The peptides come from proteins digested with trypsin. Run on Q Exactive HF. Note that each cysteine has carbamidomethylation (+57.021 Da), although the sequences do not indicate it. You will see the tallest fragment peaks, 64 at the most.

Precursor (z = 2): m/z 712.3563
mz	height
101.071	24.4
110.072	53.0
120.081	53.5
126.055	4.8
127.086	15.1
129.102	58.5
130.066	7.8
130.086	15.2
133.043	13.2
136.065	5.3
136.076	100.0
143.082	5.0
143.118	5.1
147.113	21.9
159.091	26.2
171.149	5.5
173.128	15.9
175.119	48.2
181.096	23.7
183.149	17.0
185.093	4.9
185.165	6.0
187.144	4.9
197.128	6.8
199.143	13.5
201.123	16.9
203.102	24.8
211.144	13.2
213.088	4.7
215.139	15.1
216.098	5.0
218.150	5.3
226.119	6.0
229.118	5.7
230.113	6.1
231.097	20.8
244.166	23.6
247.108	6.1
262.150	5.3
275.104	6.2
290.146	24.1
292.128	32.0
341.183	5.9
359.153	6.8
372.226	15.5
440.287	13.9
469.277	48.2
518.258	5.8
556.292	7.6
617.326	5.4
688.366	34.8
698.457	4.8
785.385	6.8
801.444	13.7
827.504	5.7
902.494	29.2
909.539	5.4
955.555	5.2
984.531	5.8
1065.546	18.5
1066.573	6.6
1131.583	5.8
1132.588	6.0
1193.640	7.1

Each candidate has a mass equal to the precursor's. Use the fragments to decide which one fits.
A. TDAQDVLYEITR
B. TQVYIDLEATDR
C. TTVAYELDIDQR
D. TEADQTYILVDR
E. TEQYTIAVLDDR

E.

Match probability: 99%
Fragment assignments: immonium Q 101.071; immonium Y 136.076; y1 175.119; a2 203.102; b2-18 213.088; b2 231.097; y2 290.146; b3 359.153; y4 518.258; y5 617.326; y6 688.366; y7 801.444; y8 902.494; y9 1065.546